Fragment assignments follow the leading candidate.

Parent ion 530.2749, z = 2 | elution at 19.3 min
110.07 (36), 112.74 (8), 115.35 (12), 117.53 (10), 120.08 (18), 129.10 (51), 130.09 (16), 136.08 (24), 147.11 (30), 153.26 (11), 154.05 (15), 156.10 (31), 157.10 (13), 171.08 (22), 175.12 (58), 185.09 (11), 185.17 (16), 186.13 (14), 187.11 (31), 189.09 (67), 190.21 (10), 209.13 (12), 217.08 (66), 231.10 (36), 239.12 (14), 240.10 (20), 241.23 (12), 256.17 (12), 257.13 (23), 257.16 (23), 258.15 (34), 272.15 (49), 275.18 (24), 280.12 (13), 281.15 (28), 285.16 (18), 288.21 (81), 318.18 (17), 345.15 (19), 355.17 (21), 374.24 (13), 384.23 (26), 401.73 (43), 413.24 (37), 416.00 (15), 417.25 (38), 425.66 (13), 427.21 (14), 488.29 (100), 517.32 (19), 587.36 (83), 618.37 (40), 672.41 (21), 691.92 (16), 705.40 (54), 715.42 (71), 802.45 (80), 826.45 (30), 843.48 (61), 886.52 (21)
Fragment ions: {"y1": 175.12, "y2": 288.21, "y3": 417.25, "y4": 488.29, "y5": 587.36, "y6": 715.42, "y7": 843.48, "b2": 217.08, "b3": 345.15, "y7-NH3": 826.45, "y7-H2O++": 413.24, "a2": 189.09}
Candidate sequences:
  SEQQVAEIR - firm, 99%
Molecular formula: C43H74N14O17; Error: -0.4 ppm; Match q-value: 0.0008; Species: Drosophila melanogaster; Stretches of unproven order: S1-E2

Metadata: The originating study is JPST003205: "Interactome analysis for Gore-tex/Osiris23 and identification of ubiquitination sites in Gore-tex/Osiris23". The material is from Drosophila melanogaster. Enzyme used for proteolysis: trypsin.